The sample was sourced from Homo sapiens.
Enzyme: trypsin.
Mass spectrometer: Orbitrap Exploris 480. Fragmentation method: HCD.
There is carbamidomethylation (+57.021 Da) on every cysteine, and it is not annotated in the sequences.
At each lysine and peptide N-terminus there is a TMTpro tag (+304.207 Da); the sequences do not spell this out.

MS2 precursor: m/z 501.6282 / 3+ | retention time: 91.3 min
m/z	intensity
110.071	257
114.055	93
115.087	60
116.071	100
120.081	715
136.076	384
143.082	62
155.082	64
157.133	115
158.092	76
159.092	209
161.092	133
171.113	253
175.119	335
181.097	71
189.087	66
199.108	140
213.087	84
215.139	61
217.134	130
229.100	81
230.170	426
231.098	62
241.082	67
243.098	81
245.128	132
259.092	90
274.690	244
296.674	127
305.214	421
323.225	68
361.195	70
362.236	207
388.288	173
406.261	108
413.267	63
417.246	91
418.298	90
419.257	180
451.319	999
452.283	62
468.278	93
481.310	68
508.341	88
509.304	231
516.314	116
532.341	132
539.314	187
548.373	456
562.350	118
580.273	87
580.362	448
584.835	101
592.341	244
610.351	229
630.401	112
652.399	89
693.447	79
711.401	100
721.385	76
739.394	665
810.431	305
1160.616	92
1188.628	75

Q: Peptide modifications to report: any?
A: No modifications to list.

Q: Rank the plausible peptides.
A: GFTEALEK
Match confidence: secure
Competing matches: none

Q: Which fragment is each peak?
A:
mz,ion
120.081,Imm-F
305.214,intact tag
362.236,b1
451.319,y1
481.310,a2
509.304,b2
562.350,y2-H2O
580.362,y2
592.341,b3-H2O
610.351,b3
693.447,y3
711.401,a4
721.385,b4-H2O
739.394,b4
810.431,b5

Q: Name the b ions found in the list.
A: b1, b2, b3, b4 and b5.

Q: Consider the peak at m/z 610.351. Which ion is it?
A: m/z 610.351 is due to b3, that is, the first 3 residues (GFT), charge 1+.

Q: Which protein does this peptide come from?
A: Peroxisomal acyl-coenzyme A oxidase 2 (ACOX2, Q99424), residues 554 to 561.

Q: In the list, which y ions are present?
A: y1, y2 and y3.